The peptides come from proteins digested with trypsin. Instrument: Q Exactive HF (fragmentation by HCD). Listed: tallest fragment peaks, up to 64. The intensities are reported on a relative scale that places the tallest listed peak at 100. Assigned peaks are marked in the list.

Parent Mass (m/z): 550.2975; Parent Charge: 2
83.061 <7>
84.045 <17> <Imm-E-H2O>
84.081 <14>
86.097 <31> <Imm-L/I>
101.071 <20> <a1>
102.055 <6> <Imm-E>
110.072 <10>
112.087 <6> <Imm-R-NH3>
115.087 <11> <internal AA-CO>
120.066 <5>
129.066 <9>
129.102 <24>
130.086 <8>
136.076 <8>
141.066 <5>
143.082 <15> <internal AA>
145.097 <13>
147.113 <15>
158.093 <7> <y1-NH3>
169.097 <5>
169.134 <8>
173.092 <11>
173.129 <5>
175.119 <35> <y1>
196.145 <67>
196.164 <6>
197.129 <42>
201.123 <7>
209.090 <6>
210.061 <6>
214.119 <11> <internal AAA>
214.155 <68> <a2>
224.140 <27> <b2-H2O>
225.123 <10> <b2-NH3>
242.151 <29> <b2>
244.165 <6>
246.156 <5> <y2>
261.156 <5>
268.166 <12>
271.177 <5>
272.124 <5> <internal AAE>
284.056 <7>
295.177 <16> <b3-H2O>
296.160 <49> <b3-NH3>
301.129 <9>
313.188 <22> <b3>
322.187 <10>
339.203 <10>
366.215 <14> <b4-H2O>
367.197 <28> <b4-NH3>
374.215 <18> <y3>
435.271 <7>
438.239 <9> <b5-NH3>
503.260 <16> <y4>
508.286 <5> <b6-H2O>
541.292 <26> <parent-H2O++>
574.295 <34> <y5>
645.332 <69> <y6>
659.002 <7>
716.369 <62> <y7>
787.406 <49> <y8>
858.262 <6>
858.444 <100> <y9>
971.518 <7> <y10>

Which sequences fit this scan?
QLAAAAAEQAR - almost certain, 99%